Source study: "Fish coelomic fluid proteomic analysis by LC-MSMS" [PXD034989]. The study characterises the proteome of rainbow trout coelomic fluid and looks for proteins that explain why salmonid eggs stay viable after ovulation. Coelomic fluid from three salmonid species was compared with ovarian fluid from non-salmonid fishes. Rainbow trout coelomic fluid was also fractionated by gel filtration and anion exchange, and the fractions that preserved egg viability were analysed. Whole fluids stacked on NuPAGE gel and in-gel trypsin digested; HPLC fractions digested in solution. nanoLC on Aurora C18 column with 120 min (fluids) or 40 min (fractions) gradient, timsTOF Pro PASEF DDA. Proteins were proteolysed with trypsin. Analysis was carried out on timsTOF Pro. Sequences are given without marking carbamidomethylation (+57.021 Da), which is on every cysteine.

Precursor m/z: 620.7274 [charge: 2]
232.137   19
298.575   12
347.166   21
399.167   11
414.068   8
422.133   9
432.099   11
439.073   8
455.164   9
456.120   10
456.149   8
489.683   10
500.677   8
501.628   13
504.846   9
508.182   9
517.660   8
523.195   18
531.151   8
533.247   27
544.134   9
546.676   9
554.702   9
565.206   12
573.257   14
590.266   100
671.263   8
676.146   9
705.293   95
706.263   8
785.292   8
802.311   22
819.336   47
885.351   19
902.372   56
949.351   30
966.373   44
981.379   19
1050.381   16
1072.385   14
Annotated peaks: {"232.137": "y_2 +GR", "347.166": "y_3 +D", "533.247": "y_4 +W", "590.266": "y_5 +G", "705.293": "y_6 +D", "819.336": "y_7 +N", "966.373": "y_8 +M(+15.99)", "802.311": "y_7-NH3", "902.372": "y_8-CH4SO", "949.351": "y_8-NH3", "554.702": "y_9-H2O(2+)"}
Interpretation: NCM(+15.99)NDGWDGR
Chance of being right: 0.99
Modifications: oxidation on M3
Precursor mass error: +0.4 ppm
Matched intensity: 60%
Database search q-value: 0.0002
Order taken from the database: N1-C2, G9-R10